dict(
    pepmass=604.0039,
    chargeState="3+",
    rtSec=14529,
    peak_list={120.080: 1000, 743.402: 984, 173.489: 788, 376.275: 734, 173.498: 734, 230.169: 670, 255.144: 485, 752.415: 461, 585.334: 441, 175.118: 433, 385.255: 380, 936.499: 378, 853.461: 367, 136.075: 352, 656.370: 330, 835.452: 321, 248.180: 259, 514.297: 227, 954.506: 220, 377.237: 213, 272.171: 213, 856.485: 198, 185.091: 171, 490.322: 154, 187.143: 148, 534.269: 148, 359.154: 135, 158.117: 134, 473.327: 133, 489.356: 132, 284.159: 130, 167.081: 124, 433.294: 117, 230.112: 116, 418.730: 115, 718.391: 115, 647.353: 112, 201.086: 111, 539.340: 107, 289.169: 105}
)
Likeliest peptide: (tmt)-FLDFTTLSAAELPR (firm, 99%)
PTMs: a TMT 6/10/11-plex tag on the N-terminus | Matched intensity: 63% | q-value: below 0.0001 | Order not fixed by the main ion series: D3-F4
Ions assigned: immonium F 120.080, y7 743.402, whole tag 230.169, y2-NH3 255.144, b4 752.415, y5 585.334, y1 175.118, y3 385.255, b6-H2O 936.499, b5 853.461, y6 656.370, b5-H2O 835.452, y4 514.297, b6 954.506, b1 377.237, y2 272.171, y8 856.485, b2 490.322, SAAE internal 359.154, SAA internal 230.112, AE internal 201.086

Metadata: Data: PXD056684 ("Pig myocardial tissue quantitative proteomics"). Source species: Sus scrofa domesticus. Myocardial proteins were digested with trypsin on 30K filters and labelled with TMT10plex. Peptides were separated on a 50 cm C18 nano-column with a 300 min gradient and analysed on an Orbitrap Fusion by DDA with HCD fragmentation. Sample conditions: strain: Large White; material: myocardial tissue. The proteins underwent trypsin digestion. How were the spectra acquired? On Orbitrap Fusion, using HCD.